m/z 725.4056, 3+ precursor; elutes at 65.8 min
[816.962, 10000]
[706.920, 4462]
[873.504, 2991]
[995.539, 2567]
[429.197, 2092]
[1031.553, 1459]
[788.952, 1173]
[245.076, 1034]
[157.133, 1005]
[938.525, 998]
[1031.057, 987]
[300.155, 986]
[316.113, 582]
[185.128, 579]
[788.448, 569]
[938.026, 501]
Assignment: IADEIGYPVLVRPSYVLGGR
Match confidence: probable
Alternatives: n/a
Modifications: none; Error: +2.5 ppm; Share of listed intensity explained: 96%; Bond coverage: 7 of 19; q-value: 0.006; Neutral mass: 2173.195 Da
What each peak is:
[816.962, 10000] "y15^2"
[706.920, 4462] "y13^2"
[873.504, 2991] "y16^2"
[995.539, 2567] "y18^2"
[429.197, 2092] "b4"
[1031.553, 1459] "y19^2 iso1"
[788.952, 1173] "?"
[245.076, 1034] "int(DE)"
[157.133, 1005] "a2"
[938.525, 998] "y17^2 iso1"
[1031.057, 987] "y19^2"
[300.155, 986] "b3"
[316.113, 582] "int(ADE)"
[185.128, 579] "b2"
[788.448, 569] "y14^2"
[938.026, 501] "y17^2"

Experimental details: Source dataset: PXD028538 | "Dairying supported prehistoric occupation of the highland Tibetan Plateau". Conditions of this sample: extract: SP3 protein extraction, tryptic peptides. The proteins were cleaved with trypsin. The peptides were measured on Q Exactive.